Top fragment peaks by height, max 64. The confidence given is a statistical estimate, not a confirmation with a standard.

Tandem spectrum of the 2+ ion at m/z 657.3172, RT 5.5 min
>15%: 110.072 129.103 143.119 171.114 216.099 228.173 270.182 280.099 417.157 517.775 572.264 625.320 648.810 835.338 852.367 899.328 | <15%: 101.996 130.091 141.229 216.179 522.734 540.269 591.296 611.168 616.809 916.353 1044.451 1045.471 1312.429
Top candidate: AVVKQENGAHM[Oxidation]N (prob. 99%)
Chemical formula: C53H88N18O19S
Precursor mass error: +0.4 ppm
Bond coverage: 6 of 11
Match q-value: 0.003
Protein match: Anamorsin homolog (Mp_5g14280, A0AAF6BI97)
Protein positions: 180-191
Observed mass: 1312.620 Da
Peptide ends: one end was not made by the enzyme
Assignments: 110.072 imm(H), 143.119 a2, 171.114 b2, 216.099 y2-CH4SO, 228.173 internal-VK, 270.182 b3, 280.099 y2, 417.157 y3, 517.775 b10(2+), 522.734 y9(2+), 540.269 y10-CH4SO(2+), 572.264 y10(2+), 591.296 b11(2+), 625.320 parent-CH4SO(2+), 648.810 parent-NH3(2+), 852.367 y8-CH4SO, 899.328 y8-NH3, 916.353 y8, 1044.451 y9

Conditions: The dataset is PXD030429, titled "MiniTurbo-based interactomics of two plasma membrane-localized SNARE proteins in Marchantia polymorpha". The specimen is from Marchantia polymorpha. The study sets up miniTurbo-based proximity biotin labelling in the liverwort Marchantia polymorpha, using the plasma membrane SNARE proteins MpSYP12A and MpSYP13B as baits. Streptavidin pulldowns are compared with a Myc co-immunoprecipitation approach to identify candidate interactors of each SNARE. The protein sample was treated with trypsin for digestion. Mass spectrometer: Q Exactive. Fragmentation method: HCD.